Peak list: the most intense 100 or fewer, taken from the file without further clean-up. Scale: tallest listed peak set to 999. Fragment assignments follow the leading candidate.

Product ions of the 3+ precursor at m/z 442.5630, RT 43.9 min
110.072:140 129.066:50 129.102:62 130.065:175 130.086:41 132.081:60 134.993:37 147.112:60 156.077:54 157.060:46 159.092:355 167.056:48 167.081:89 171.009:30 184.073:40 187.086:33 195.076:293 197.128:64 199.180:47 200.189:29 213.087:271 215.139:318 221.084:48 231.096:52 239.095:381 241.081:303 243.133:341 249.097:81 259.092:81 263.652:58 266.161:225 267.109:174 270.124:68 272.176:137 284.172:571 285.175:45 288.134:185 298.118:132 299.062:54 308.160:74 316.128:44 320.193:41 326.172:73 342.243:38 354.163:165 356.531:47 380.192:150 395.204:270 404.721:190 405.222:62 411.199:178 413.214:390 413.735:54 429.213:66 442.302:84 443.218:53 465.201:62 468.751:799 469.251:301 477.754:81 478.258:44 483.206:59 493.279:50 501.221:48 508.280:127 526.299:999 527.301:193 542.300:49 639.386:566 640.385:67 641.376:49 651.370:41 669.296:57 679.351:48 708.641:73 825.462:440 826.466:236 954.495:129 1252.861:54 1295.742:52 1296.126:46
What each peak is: 110.072 is immonium H, 129.102 is y1-H2O, 130.086 is y1-NH3, 147.112 is y1, 159.092 is immonium W, 215.139 is Q[Deamidated]I-CO internal, 231.096 is a2, 241.081 is b2-H2O, 243.133 is Q[Deamidated]I internal, 249.097 is EH-H2O internal, 259.092 is b2, 263.652 is y4²⁺, 266.161 is y2-H2O, 267.109 is EH internal, 284.172 is y2, 285.175 is y2 isotope, 288.134 is EW-CO internal, 298.118 is EW-H2O internal, 316.128 is EW internal, 320.193 is y5²⁺, 354.163 is b3-H2O, 380.192 is IEH internal, 395.204 is y3-H2O, 404.721 is y6-NH3²⁺, 405.222 is y6-NH3²⁺ isotope, 411.199 is IEW-H2O internal, 413.214 is y3, 429.213 is IEW internal, 468.751 is y7-H2O²⁺, 469.251 is y7-H2O²⁺ isotope, 477.754 is y7²⁺, 478.258 is y7²⁺ isotope, 483.206 is b4-H2O, 493.279 is LIEH internal, 501.221 is b4, 508.280 is y4-H2O, 526.299 is y4, 527.301 is y4 isotope, 542.300 is IEWL internal, 639.386 is y5, 640.385 is y5 isotope, 669.296 is b5-H2O, 825.462 is y6, 826.466 is y6 isotope, 954.495 is y7
Peptide: EQ[Deamidated]IEWLIEHK (99%)
Mods: deamidation on Q2
Elemental formula: C61H92N14O19
Calculated monoisotopic mass: 1324.6663 Da
Precursor error: +0.6 ppm
Matched intensity: 76%
Residues the ladder does not order: E1-Q2

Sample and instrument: The sample was prepared from Homo sapiens. Digestion protease: trypsin. Acquired with HCD fragmentation.